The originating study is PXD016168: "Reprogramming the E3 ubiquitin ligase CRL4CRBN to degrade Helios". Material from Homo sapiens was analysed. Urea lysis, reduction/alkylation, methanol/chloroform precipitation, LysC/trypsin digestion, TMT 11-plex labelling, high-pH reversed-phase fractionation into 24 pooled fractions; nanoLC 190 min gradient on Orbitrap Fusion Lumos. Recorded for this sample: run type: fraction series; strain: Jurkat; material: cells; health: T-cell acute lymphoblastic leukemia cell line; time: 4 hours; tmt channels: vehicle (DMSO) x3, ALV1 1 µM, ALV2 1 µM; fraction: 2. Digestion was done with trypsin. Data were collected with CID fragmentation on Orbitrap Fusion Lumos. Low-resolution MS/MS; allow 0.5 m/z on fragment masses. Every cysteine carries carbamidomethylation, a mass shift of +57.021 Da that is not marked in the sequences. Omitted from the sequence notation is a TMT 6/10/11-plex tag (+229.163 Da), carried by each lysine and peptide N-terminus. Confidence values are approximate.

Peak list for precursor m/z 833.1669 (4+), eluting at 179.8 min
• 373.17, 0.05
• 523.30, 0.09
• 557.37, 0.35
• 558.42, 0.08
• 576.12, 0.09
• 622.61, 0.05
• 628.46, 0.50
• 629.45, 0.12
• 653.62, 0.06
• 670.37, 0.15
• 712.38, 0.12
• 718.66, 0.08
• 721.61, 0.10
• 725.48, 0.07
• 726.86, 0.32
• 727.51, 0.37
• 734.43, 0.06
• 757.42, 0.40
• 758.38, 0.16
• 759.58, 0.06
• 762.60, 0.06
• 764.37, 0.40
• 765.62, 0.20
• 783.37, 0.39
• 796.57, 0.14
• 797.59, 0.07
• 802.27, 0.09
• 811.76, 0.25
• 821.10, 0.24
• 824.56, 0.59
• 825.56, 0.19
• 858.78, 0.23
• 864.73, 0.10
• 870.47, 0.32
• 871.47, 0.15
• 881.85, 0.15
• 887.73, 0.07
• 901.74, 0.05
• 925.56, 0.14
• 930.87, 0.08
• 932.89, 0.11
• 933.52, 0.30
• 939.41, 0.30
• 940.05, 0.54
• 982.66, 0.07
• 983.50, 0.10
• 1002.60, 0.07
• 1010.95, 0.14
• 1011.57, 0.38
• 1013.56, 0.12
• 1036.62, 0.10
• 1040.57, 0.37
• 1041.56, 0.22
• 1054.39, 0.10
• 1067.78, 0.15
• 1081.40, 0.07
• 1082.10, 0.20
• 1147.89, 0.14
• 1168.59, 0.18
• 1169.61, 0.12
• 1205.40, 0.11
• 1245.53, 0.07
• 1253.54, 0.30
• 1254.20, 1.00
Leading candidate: VLDAPVPDCLGVHCDFHQGLLSFYNAR (very strong)
Molecular formula: C146[13C]4H226N39[15N]O42S2
Error: +1.8 ppm
Source protein: Fibronectin type III and SPRY domain-containing protein 1 (FSD1, Q9BTV5)
Position in protein: 413-439
Taxon: Homo sapiens
Precursor neutral mass: 3328.638 Da
Interpreted peaks:
• 373.17, 0.05 "?"
• 523.30, 0.09 "y4"
• 557.37, 0.35 "b3"
• 558.42, 0.08 "b3 isotope"
• 576.12, 0.09 "?"
• 622.61, 0.05 "y15^3"
• 628.46, 0.50 "b4"
• 629.45, 0.12 "b4 isotope"
• 653.62, 0.06 "y11^2"
• 670.37, 0.15 "y5"
• 712.38, 0.12 "y18^3"
• 718.66, 0.08 "?"
• 721.61, 0.10 "b17^3"
• 725.48, 0.07 "b5"
• 726.86, 0.32 "y12^2"
• 727.51, 0.37 "?"
• 734.43, 0.06 "?"
• 757.42, 0.40 "y6"
• 758.38, 0.16 "y6 isotope"
• 759.58, 0.06 "?"
• 762.60, 0.06 "?"
• 764.37, 0.40 "b18^3"
• 765.62, 0.20 "?"
• 783.37, 0.39 "b19^3"
• 796.57, 0.14 "a6"
• 797.59, 0.07 "?"
• 802.27, 0.09 "b13^2"
• 811.76, 0.25 "?"
• 821.10, 0.24 "b20^3"
• 824.56, 0.59 "b6"
• 825.56, 0.19 "b6 isotope"
• 858.78, 0.23 "b21^3"
• 864.73, 0.10 "y14^2"
• 870.47, 0.32 "y7"
• 871.47, 0.15 "y7 isotope"
• 881.85, 0.15 "?"
• 887.73, 0.07 "?"
• 901.74, 0.05 "y23^3"
• 925.56, 0.14 "?"
• 930.87, 0.08 "?"
• 932.89, 0.11 "y15^2"
• 933.52, 0.30 "?"
• 939.41, 0.30 "b15^2"
• 940.05, 0.54 "?"
• 982.66, 0.07 "y16^2"
• 983.50, 0.10 "y8"
• 1002.60, 0.07 "?"
• 1010.95, 0.14 "y17^2"
• 1011.57, 0.38 "?"
• 1013.56, 0.12 "?"
• 1036.62, 0.10 "b8"
• 1040.57, 0.37 "y9"
• 1041.56, 0.22 "y9 isotope"
• 1054.39, 0.10 "?"
• 1067.78, 0.15 "y18^2"
• 1081.40, 0.07 "b17^2"
• 1082.10, 0.20 "?"
• 1147.89, 0.14 "y19^2"
• 1168.59, 0.18 "y10"
• 1169.61, 0.12 "y10 isotope"
• 1205.40, 0.11 "y20^2"
• 1245.53, 0.07 "?"
• 1253.54, 0.30 "y21^2"
• 1254.20, 1.00 "?"